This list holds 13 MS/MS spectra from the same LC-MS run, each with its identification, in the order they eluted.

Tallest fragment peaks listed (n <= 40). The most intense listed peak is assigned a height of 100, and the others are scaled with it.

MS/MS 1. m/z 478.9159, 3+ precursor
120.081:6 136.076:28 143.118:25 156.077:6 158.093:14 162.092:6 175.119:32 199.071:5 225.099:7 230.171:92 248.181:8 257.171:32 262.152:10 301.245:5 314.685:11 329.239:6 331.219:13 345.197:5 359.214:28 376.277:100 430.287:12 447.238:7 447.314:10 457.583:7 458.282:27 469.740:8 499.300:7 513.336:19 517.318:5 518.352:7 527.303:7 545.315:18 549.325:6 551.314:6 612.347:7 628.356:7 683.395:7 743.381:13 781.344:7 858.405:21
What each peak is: 230.171 (intact tag), 257.171 (y2^2), 314.685 (y3^2), 331.219 (a1), 359.214 (b1), 376.277 (y1), 430.287 (a2), 457.583 (precursor-CH4SO^3), 458.282 (b2), 513.336 (y2), 517.318 (a3), 527.303 (b3-H2O), 545.315 (b3), 628.356 (b4-CH4SO), 743.381 (b5-CH4SO), 858.405 (b6-CH4SO)
Peptide: [TMT6plex]-EVSM[Oxidation]DDHK[TMT6plex]
Certainty: confident
Alternatives: none close
Modifications: a TMT 6/10/11-plex tag on the N-terminus, oxidation on M4 and a TMT 6/10/11-plex tag on K8; Monoisotopic mass: 1433.7226 Da; Observed mass: 1433.726 Da

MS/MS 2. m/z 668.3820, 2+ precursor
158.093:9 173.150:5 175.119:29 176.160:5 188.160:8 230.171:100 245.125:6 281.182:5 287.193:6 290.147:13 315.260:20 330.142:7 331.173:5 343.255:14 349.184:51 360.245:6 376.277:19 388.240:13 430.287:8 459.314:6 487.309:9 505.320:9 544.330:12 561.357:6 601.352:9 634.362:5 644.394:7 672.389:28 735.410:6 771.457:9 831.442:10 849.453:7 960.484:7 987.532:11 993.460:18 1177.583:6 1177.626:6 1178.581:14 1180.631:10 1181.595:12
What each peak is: 230.171 (intact tag), 287.193 (b1), 360.245 (a2), 376.277 (y1), 388.240 (b2), 459.314 (a3), 487.309 (b3), 505.320 (y2), 601.352 (b4), 634.362 (y3), 735.410 (y4), 831.442 (b6), 849.453 (y5), 960.484 (b7)
Peptide: [TMT6plex]-GTVNTEEK[TMT6plex]
Certainty: confident
Alternatives: none close
Modifications: a TMT 6/10/11-plex tag on the N-terminus and a TMT 6/10/11-plex tag on K8; Monoisotopic mass: 1334.7447 Da; Observed mass: 1334.749 Da
Likely also present: [TMT6plex]-ISNQVTDSSR (2+), giving 175.119 (y1), 349.184 (y3), 430.287 (b2), 544.330 (b3), 672.389 (b4), 771.457 (b5), 987.532 (b7), 993.460 (y9)

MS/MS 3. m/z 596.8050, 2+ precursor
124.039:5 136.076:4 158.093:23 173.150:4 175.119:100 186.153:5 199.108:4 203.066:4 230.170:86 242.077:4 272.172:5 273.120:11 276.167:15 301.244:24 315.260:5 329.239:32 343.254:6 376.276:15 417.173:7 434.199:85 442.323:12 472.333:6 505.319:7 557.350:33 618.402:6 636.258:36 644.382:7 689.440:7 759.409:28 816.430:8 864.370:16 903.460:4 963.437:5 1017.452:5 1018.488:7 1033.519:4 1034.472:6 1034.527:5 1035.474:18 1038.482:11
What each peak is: 158.093 (y1-NH3), 175.119 (y1), 203.066 (int(DS)), 230.170 (intact tag), 273.120 (y2-NH3), 301.244 (a1), 329.239 (b1), 417.173 (y4-NH3), 434.199 (y4), 442.323 (b2), 557.350 (b3), 636.258 (y6), 644.382 (b4), 759.409 (b5), 816.430 (b6), 864.370 (y8), 903.460 (b7), 1018.488 (b8)
Peptide: [TMT6plex]-VLDSDGSDR
Certainty: confident
Alternatives: none close
Modifications: a TMT 6/10/11-plex tag on the N-terminus; Monoisotopic mass: 1191.5934 Da; Observed mass: 1191.595 Da

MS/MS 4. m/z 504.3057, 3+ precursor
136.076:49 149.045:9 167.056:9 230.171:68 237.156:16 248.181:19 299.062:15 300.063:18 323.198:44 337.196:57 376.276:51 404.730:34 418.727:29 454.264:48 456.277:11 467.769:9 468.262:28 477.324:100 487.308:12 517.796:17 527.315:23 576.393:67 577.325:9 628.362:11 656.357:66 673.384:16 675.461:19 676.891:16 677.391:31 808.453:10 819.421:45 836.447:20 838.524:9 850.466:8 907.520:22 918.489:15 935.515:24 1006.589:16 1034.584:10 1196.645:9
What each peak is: 136.076 (imm. Y), 230.171 (intact tag), 237.156 (b2^2), 337.196 (b4^2), 376.276 (y1), 418.727 (b5^2), 456.277 (b2-NH3), 468.262 (b6^2), 477.324 (y2), 517.796 (b7^2), 527.315 (b3-NH3), 576.393 (y3), 656.357 (b4-NH3), 673.384 (b4), 675.461 (y4), 808.453 (a5), 819.421 (b5-NH3), 836.447 (b5), 838.524 (y5), 907.520 (a6), 918.489 (b6-NH3), 935.515 (b6), 1006.589 (a7), 1034.584 (b7)
Peptide: [TMT6plex]-SRAEYVVTK[TMT6plex]
Certainty: confident
Alternatives: none close
Modifications: a TMT 6/10/11-plex tag on the N-terminus and a TMT 6/10/11-plex tag on K9; Monoisotopic mass: 1509.8921 Da; Observed mass: 1509.895 Da

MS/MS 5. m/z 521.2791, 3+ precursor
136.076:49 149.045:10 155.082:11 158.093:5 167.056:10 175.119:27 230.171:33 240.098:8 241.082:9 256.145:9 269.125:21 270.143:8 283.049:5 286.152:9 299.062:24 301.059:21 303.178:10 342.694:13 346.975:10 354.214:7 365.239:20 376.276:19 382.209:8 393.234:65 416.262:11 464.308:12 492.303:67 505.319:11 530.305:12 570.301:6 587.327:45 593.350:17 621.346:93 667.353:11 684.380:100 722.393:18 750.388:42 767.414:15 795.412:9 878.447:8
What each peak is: 136.076 (imm. Y), 155.082 (int(PG)), 158.093 (y1-NH3), 175.119 (y1), 230.171 (intact tag), 269.125 (int(PGN)), 286.152 (y2-NH3), 303.178 (y2), 342.694 (y6^2), 365.239 (a1), 382.209 (int(PGNL)), 393.234 (b1), 416.262 (y3), 464.308 (a2), 492.303 (b2), 530.305 (y4), 570.301 (y5-NH3), 587.327 (y5), 593.350 (a3), 621.346 (b3), 667.353 (y6-NH3), 684.380 (y6), 722.393 (a4), 750.388 (b4), 795.412 (y7-NH3), 878.447 (b5)
Peptide: [TMT6plex]-YVEEQPGNLQR
Certainty: confident
Alternatives: none close
Modifications: a TMT 6/10/11-plex tag on the N-terminus; Monoisotopic mass: 1560.8099 Da; Observed mass: 1560.815 Da

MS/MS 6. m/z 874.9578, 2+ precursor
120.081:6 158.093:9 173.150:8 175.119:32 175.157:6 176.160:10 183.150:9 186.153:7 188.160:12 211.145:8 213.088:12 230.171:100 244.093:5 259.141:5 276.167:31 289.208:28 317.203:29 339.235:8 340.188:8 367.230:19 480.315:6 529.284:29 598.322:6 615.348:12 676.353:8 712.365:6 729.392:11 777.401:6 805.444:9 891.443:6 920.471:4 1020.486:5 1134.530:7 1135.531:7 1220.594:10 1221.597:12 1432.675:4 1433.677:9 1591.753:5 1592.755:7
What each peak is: 120.081 (imm. F), 158.093 (y1-NH3), 175.119 (y1), 230.171 (intact tag), 339.235 (a1), 367.230 (b1), 480.315 (b2), 805.444 (y7), 920.471 (y8)
Peptide: [TMT6plex]-HIFSDDSSELTIR
Certainty: probable
Alternatives: none close
Modifications: a TMT 6/10/11-plex tag on the N-terminus; Monoisotopic mass: 1747.8944 Da; Observed mass: 1747.901 Da
Likely also present: [TMT6plex]-SPDFTNENPLETR (2+), giving 276.167 (y2), 529.284 (b3), 615.348 (y5), 676.353 (b4), 729.392 (y6), 777.401 (b5), 891.443 (b6), 1020.486 (b7), 1134.530 (b8), 1220.594 (y10), 1432.675 (y12)

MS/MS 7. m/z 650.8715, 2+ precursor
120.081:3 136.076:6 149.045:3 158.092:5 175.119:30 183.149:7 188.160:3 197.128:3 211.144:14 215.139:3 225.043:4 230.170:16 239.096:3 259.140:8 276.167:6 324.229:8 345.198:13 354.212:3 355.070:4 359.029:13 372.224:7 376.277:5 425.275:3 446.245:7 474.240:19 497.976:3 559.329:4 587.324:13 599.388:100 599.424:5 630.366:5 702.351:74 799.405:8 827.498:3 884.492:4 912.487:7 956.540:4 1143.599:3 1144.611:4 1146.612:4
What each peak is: 158.092 (y1-NH3), 175.119 (y1), 183.149 (int(PL-CO)), 197.128 (int(LT-H2O)), 211.144 (int(PL)), 215.139 (int(LT)), 230.170 (intact tag), 259.140 (y2-NH3), 276.167 (y2), 324.229 (int(PLL)), 345.198 (b1), 372.224 (y3-NH3), 425.275 (int(PLLT)), 446.245 (a2), 474.240 (b2), 559.329 (a3), 587.324 (b3), 599.388 (y5), 702.351 (b4), 799.405 (b5), 827.498 (y7), 884.492 (a6), 912.487 (b6), 956.540 (y8)
Peptide: [TMT6plex]-DELDPLLTR
Certainty: confident
Alternatives: none close
Modifications: a TMT 6/10/11-plex tag on the N-terminus; Monoisotopic mass: 1299.7237 Da; Observed mass: 1299.728 Da

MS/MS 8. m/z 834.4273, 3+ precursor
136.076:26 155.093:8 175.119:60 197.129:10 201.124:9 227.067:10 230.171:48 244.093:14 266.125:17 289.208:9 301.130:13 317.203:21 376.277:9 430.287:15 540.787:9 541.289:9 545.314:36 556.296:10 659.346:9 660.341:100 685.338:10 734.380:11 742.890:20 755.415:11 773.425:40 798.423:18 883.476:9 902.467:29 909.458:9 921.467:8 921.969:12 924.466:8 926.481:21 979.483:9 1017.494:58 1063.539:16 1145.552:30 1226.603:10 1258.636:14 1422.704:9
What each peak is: 136.076 (imm. Y), 175.119 (y1), 230.171 (intact tag), 244.093 (int(DQ)), 266.125 (int(HQ)), 289.208 (a1), 301.130 (int(YH)), 317.203 (b1), 430.287 (b2), 540.787 (y8^2), 541.289 (y8^2+i), 545.314 (b3), 556.296 (y4-NH3), 660.341 (b4), 685.338 (y5-NH3), 734.380 (y11-NH3^2), 742.890 (y11^2), 755.415 (b5-H2O), 773.425 (b5), 798.423 (y6-NH3), 902.467 (b6), 921.467 (y14^2), 921.969 (y14^2+i), 926.481 (y7-NH3), 1017.494 (b7), 1063.539 (y8-NH3), 1145.552 (b8), 1226.603 (y9-NH3), 1258.636 (b9)
Peptide: [TMT6plex]-SIDDLEDQLYHQLEQNRR
Certainty: confident
Alternatives: none close
Modifications: a TMT 6/10/11-plex tag on the N-terminus; Monoisotopic mass: 2500.2509 Da; Observed mass: 2500.260 Da

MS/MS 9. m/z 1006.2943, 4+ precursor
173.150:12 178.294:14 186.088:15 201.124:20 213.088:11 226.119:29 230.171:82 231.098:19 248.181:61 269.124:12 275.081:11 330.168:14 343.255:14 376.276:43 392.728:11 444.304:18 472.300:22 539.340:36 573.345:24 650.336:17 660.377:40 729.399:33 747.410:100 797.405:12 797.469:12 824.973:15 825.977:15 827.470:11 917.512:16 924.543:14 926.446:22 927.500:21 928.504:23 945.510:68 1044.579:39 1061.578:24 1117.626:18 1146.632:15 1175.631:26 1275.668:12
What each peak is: 186.088 (int(GQ)), 201.124 (int(TV)), 213.088 (int(ET-H2O)), 226.119 (int(PQ)), 230.171 (intact tag), 231.098 (int(ET)), 275.081 (int(NC[Carbamidomethyl])), 330.168 (int(VTE)), 343.255 (b1), 376.276 (y1), 444.304 (a2), 472.300 (b2), 539.340 (y2), 573.345 (b3), 660.377 (b4), 729.399 (b5-H2O), 747.410 (b5), 824.973 (y12^2), 917.512 (a7), 927.500 (b7-H2O), 928.504 (b7-H2O+i), 945.510 (b7), 1044.579 (b8), 1117.626 (y17^2)
Peptide: [TMT6plex]-IETSSPTVTEGQTLDLNC[Carbamidomethyl]VVVGRPQATITWYK[TMT6plex]
Certainty: probable
Alternatives: none close
Modifications: a TMT 6/10/11-plex tag on the N-terminus, carbamidomethylation on C18 and a TMT 6/10/11-plex tag on K32; Monoisotopic mass: 4021.1236 Da; Observed mass: 4021.148 Da

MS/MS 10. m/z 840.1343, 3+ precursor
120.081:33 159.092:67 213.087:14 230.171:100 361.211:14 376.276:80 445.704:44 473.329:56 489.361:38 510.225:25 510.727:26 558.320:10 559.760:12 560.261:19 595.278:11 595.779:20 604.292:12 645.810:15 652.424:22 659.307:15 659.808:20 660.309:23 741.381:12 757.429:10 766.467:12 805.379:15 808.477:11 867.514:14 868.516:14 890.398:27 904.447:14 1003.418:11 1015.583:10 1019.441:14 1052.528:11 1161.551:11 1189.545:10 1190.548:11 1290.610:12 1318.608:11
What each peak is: 230.171 (intact tag), 361.211 (b1), 376.276 (y1), 473.329 (y2), 741.381 (b5-CH4SO), 805.379 (b5), 904.447 (b6), 1052.528 (b8-CH4SO)
Peptide: [TMT6plex]-MPEM[Oxidation]AVPDVHLPELQLPK[TMT6plex]
Certainty: probable
Alternatives: none close
Modifications: a TMT 6/10/11-plex tag on the N-terminus, oxidation on M4 and a TMT 6/10/11-plex tag on K18; Monoisotopic mass: 2517.3741 Da; Observed mass: 2517.381 Da
Likely also present: [TMT6plex]-GRDC[Carbamidomethyl]GDEVAQWFTNYLK[TMT6plex] (3+), giving 489.361 (y2), 558.320 (b3), 652.424 (y3), 766.467 (y4), 867.514 (y5), 890.398 (b6), 1019.441 (b7), 1189.545 (b9)

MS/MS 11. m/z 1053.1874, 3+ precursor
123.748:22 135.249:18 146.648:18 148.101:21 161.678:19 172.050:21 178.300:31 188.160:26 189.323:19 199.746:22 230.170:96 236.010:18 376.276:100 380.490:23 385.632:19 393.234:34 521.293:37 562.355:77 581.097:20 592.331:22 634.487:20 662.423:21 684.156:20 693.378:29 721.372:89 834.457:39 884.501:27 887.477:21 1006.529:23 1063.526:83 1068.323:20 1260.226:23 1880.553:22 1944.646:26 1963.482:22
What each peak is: 230.170 (intact tag), 376.276 (y1), 393.234 (b1), 521.293 (b2), 562.355 (y2), 592.331 (b3), 693.378 (a4), 721.372 (b4), 834.457 (b5), 1006.529 (y6), 1063.526 (b7)
Peptide: [TMT6plex]-YQAEINDLENLGEMGSGTC[Carbamidomethyl]GQVWK[TMT6plex]
Certainty: probable
Alternatives: none close
Modifications: a TMT 6/10/11-plex tag on the N-terminus, carbamidomethylation on C19 and a TMT 6/10/11-plex tag on K24; Monoisotopic mass: 3156.5262 Da; Observed mass: 3156.540 Da

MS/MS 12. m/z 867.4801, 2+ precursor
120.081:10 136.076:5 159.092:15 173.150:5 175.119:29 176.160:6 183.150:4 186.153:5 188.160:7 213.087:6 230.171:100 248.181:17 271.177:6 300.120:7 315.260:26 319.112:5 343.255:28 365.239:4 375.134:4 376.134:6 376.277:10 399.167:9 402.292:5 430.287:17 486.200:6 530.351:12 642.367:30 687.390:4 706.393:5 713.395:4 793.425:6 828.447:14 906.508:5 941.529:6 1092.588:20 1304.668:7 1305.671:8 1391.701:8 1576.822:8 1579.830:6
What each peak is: 159.092 (imm. W), 175.119 (y1), 213.087 (int(PD)), 230.171 (intact tag), 271.177 (y2-NH3), 300.120 (int(SPD)), 315.260 (a1), 343.255 (b1), 399.167 (int(PDW)), 402.292 (a2), 430.287 (b2), 486.200 (int(SPDW)), 642.367 (b4), 706.393 (y6), 793.425 (y7), 828.447 (b5), 906.508 (y8), 941.529 (b6), 1092.588 (y9), 1304.668 (y11), 1305.671 (y11+i), 1391.701 (y12)
Peptide: [TMT6plex]-ISPDWISSMSIIR
Certainty: confident
Alternatives: none close
Modifications: a TMT 6/10/11-plex tag on the N-terminus; Monoisotopic mass: 1732.9385 Da; Observed mass: 1732.946 Da

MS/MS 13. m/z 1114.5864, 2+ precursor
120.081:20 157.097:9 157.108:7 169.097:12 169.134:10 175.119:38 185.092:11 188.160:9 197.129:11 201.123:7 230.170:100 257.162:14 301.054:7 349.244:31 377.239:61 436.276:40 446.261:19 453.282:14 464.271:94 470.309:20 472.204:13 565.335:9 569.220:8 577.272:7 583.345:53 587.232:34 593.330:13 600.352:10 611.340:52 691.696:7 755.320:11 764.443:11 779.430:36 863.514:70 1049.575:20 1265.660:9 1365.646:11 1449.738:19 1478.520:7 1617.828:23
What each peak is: 120.081 (imm. F), 157.097 (int(PS-CO)), 157.108 (y1-H2O), 169.097 (int(PA)), 169.134 (int(PV-CO)), 175.119 (y1), 185.092 (int(PS)), 197.129 (int(PV)), 230.170 (intact tag), 257.162 (y2-NH3), 349.244 (a1), 377.239 (b1), 436.276 (a2), 446.261 (b2-H2O), 453.282 (y4-NH3), 464.271 (b2), 470.309 (y4), 472.204 (int(PSSEA)), 583.345 (a3), 587.232 (int(PSSEAD)), 593.330 (b3-H2O), 600.352 (y5-NH3), 611.340 (b3), 764.443 (y6), 779.430 (b5), 863.514 (y7), 1049.575 (y9), 1265.660 (y11), 1365.646 (b11), 1449.738 (y13), 1617.828 (y15)
Peptide: [TMT6plex]-FSFPAPSSEADVFFPVVR
Certainty: confident
Alternatives: none close
Modifications: a TMT 6/10/11-plex tag on the N-terminus; Monoisotopic mass: 2227.1516 Da; Observed mass: 2227.158 Da

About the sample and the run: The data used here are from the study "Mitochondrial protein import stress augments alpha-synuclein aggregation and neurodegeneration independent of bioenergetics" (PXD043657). Sampled organism(s): Mus musculus. Sample conditions: material: spinal cord, Triton X-100 insoluble fraction; extract: 0.5% Triton X-100 insoluble fraction. The digesting enzyme was trypsin. MS used: Orbitrap Fusion Lumos.